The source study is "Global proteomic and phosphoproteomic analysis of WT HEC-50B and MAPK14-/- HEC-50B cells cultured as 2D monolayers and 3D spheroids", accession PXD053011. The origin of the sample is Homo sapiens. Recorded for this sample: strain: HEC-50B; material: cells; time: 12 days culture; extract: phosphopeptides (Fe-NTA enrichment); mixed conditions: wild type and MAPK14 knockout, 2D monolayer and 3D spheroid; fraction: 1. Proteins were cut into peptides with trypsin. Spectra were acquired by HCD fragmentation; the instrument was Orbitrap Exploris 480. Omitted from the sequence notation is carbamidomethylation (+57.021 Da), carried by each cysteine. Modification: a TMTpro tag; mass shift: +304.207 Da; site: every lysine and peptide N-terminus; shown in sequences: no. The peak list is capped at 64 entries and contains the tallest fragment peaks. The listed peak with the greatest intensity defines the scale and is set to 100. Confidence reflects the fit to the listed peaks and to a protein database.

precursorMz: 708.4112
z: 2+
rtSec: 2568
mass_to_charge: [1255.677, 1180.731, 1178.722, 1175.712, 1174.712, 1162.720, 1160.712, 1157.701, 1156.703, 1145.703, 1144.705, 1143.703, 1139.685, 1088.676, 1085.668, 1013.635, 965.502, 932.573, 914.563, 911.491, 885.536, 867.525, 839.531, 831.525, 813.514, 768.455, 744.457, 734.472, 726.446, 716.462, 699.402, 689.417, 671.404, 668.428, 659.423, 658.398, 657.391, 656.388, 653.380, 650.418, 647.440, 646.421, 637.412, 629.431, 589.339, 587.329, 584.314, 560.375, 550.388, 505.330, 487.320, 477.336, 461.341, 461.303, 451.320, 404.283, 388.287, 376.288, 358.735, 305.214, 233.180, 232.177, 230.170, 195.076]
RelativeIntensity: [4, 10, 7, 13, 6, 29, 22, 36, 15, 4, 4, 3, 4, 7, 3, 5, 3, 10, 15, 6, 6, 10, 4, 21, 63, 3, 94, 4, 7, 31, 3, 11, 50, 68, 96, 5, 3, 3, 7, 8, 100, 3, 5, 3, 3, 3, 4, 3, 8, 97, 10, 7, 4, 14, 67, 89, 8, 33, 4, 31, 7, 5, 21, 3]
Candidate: VTPS[Phospho]PVK, 99%
Modifications: phosphorylation on S4
Calculated mass: 1414.8082 Da
Precursor mass error: -0.3 ppm
Intensity explained: 59%
Backbone bonds with an ion: 5 of 6
Protein: Nuclear ubiquitous casein and cyclin-dependent kinase substrate 1 (NUCKS1, Q9H1E3)
Residues: 178-184
Taxon: Homo sapiens
Measured neutral mass: 1414.808 Da
Ion assignments: 451.320 y1; 550.388 y2; 647.440 y3; 911.491 y5; 404.283 b1; 505.330 b2; 965.502 b6; 629.431 y3-H2O; 716.462 y4-H3PO4; 358.735 y4-H3PO4 2+; 813.514 y5-H3PO4; 914.563 y6-H3PO4; 487.320 b2-H2O; 671.404 b4-H3PO4; 768.455 b5-H3PO4; 867.525 b6-H3PO4; 376.288 a1; 477.336 a2; 659.423 precursor-H3PO4 2+; 699.402 precursor-H2O 2+; 305.214 tag ion